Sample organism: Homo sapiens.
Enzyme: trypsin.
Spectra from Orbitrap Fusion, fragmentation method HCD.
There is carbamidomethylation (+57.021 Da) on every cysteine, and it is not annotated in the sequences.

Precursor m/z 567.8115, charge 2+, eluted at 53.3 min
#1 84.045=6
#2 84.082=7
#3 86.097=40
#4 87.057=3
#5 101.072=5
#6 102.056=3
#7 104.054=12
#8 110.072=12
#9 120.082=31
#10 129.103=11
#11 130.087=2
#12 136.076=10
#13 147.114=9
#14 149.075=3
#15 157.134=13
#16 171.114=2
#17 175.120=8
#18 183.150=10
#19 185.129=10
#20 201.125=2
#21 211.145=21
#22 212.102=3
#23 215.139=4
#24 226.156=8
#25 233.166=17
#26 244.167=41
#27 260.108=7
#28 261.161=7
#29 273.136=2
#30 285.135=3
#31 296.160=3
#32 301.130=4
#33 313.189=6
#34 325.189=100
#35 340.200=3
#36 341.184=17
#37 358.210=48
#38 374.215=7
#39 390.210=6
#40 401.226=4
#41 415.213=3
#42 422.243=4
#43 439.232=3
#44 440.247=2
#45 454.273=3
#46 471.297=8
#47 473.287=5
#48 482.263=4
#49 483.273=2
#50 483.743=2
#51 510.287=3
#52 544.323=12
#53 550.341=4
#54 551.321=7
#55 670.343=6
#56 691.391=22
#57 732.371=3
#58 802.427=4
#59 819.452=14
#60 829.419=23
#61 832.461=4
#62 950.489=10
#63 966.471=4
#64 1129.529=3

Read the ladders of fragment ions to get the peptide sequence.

Precursor at m/z 567.8115 and 2+, hence neutral mass 1133.608 Da.

y ladder, starting at 19.018 for water plus a proton, read from the C-terminus:
y1 175.120: +156.102 = R
y3 374.215: +199.095 = a mass that would fit A + Q
y4 473.287: +99.072 = V
y5 544.323: +71.036 = A
y6 691.391: +147.068 = F
y7 819.452: +128.061 = Q
y8 950.489: +131.037 = M
Subtract the last y ion from the whole peptide (MH+): 184.13 = a mass that would fit A + L/I

Together the steps give [184.13]MQFAV[199.095]R, with each open stretch written as its mass.

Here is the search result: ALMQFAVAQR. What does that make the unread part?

- AL: calculated 184.121, observed 184.13
- AQ: calculated 199.096, observed 199.095
Its calculated mass is 1133.602 Da, and the precursor gives 1133.608.

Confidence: secure, 99%
Assignments:
| m/z | ion |
|---|---|
| 175.120 | y1 |
| 374.215 | y3 |
| 473.287 | y4 |
| 544.323 | y5 |
| 691.391 | y6 |
| 819.452 | y7 |
| 950.489 | y8 |
| 185.129 | b2 |
| 802.427 | y7-NH3 |
| 157.134 | a2 |
| 84.045 | imm Q-NH3 |
| 86.097 | imm L/I |
| 101.072 | imm Q |
| 104.054 | imm M |
| 120.082 | imm F |